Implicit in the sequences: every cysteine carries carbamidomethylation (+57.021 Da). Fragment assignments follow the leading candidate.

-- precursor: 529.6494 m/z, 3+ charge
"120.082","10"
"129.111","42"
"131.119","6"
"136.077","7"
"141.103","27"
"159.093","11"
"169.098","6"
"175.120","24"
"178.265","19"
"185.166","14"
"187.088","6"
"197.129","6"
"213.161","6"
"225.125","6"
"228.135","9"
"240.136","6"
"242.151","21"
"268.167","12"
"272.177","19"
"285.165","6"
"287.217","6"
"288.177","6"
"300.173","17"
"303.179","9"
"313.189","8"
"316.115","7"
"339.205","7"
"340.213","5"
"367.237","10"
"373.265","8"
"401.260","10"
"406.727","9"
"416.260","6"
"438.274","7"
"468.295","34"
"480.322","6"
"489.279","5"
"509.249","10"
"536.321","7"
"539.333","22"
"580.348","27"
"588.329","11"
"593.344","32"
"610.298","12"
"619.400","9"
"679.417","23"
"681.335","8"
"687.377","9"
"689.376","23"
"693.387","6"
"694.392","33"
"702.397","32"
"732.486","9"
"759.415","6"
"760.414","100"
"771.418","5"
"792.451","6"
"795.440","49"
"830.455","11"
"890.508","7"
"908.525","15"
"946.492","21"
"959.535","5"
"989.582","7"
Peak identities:
mz,ion
175.12,y1 +R
536.32,y4 +TFL
593.34,y5 +G
694.39,y6 +T
795.44,y7 +T
908.53,y8 +L
242.15,b2 +LQ
313.19,b3 +A
580.35,b6 +PAV
679.42,b7 +V
890.51,y8-H2O
989.58,y9-H2O
225.13,b2-NH3
240.14,internal APA
268.17,internal PAV
339.21,internal APAV
367.24,internal PAVV
480.32,internal PAVVL
120.08,imm(F)
Candidate sequences:
#1 LQAPAVVLTTGTFLR - 99%
Theoretical neutral mass: 1585.9192 Da; Precursor error: +4.5 ppm; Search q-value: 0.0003; Species: Rhizobium etli; Neutral mass: 1585.926 Da; Order not fixed by the main ion series: L1-Q2, P4-V6, T12-L14

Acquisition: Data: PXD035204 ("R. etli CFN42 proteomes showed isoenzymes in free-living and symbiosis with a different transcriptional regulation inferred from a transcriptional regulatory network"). The sample was taken from Rhizobium etli CFN 42. The sample: strain: CFN42; material: bacteroids from root nodules; setting: symbiosis with Phaseolus vulgaris; time: 18 days post-inoculation. The protease here was trypsin. Fragmentation: HCD; instrument: LTQ.